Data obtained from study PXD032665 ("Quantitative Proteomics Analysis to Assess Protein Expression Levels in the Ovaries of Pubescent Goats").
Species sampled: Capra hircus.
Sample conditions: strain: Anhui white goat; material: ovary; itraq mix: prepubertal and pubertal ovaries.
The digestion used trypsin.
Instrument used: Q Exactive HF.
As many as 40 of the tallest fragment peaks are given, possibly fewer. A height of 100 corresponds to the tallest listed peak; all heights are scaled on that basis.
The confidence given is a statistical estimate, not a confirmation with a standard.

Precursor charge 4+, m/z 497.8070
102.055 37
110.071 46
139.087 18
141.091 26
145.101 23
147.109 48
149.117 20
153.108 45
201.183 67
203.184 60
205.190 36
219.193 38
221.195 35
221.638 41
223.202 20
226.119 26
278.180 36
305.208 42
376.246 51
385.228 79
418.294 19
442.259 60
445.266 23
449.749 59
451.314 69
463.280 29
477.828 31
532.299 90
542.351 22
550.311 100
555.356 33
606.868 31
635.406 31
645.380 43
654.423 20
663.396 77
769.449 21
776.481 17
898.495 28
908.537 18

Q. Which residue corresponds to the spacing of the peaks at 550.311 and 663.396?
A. The gap comes to 113.085. The residue that fits is leucine or isoleucine (L/I), residue mass 113.084.

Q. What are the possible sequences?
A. (+304.21)-ASSLIEEAK(+304.21)K(+304.21), 0.99

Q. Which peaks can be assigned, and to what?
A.
102.055 → Imm-E
305.208 → intact tag
376.246 → b1
445.266 → b2-H2O
451.314 → y1
463.280 → b2
477.828 → y3(2+)
532.299 → b3-H2O
542.351 → y4(2+)
550.311 → b3
606.868 → y5(2+)
645.380 → b4-H2O
663.396 → b4
769.449 → b9(2+)
776.481 → b5

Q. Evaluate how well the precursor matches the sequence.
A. Against the calculated m/z of 497.8093, the error is -4.7 ppm.

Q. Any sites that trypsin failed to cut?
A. 1 missed, following K9.

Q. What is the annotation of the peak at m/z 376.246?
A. m/z 376.246 corresponds to b1, i.e. the first residue (A), charge 1+.

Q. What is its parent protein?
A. Talin 1 (TLN1, A0A452DTD0), residues 1179 to 1188 (shared; other genes: 1).